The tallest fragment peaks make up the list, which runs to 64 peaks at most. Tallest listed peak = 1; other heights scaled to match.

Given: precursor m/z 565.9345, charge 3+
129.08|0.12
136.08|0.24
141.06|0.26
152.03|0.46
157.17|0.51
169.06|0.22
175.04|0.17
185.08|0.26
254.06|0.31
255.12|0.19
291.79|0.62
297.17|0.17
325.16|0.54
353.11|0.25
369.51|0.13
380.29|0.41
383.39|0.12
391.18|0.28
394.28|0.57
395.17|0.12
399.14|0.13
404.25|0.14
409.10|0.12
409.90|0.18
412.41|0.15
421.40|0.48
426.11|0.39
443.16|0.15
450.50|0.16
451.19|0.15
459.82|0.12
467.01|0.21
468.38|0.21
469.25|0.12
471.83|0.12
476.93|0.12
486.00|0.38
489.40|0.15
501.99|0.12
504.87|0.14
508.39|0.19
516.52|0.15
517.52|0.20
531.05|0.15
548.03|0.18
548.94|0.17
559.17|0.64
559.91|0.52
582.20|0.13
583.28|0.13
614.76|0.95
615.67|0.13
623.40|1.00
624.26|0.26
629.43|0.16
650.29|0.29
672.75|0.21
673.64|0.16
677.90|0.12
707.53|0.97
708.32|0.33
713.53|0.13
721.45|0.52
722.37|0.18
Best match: ALS(ph)VQFEGSDRPPGR
Certainty: very strong
Mods: phosphorylation on S3
Chemical formula: C69H111N22O26P
Intensity explained: 35%
Bonds covered: 9 of 14
Protein: SH2 domain-containing adapter protein E (She, Q8BSD5)
Protein positions: 342-356
Order taken from the database: A1-L2, G8-D10, P12-G14
Peak annotations: {"y11++": 623.40, "y13-H3PO4++": 707.53, "y10++": 559.17, "y5++": 291.79, "a2 or y1-H2O": 157.17, "y8++": 421.40, "y4": 426.11, "y9++": 486.00, "b3-H3PO4": 254.06, "b2": 185.08, "y12++": 672.75, "y1": 175.04, "b4 or b9-H3PO4++": 451.19, "y5": 582.20}

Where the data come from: Source species: Mus musculus. The instrument used was Orbitrap Fusion Lumos. Low-resolution MS/MS; allow 0.5 m/z on fragment masses.